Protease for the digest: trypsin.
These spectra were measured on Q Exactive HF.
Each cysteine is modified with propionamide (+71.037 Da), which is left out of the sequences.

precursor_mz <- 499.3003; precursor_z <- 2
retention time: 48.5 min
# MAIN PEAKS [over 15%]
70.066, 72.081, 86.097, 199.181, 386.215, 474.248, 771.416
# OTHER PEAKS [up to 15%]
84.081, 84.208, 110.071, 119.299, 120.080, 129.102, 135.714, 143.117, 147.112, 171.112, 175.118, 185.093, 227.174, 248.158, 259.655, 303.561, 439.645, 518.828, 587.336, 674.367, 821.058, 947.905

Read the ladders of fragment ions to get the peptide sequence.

From precursor m/z 499.3003 and charge 2+, the neutral mass comes to 996.586 Da.

y series (read from the C-terminus; start 19.018, water plus a proton):
y1 147.112: +128.094 = K
y2 248.158: +101.046 = T
y4 474.248: +226.090 = maybe E + P; order not shown
y5 587.336: +113.088 = L/I
y6 674.367: +87.031 = S
y7 771.416: +97.049 = P
Difference between MH+ and the last y ion: 226.18 = a mass that would fit L/I + L/I

Partial sequence: [226.18 Da]PSL[226.090 Da]TK. Each L may be isoleucine.

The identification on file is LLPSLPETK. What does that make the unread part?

LL weighs 226.168, for the gap of 226.18.
PE weighs 226.095, for the gap of 226.090.
The whole peptide comes to 996.586 Da, against 996.586 measured.

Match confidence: confident, 99%
Peak identities: {"86.10": "immonium L/I", "386.22": "y7 2+", "70.07": "immonium P", "199.18": "a2", "474.25": "y4", "771.42": "y7", "248.16": "y2", "129.10": "y1-H2O", "84.08": "immonium K-NH3", "185.09": "int(PS)", "674.37": "y6", "227.17": "b2", "587.34": "y5", "147.11": "y1"}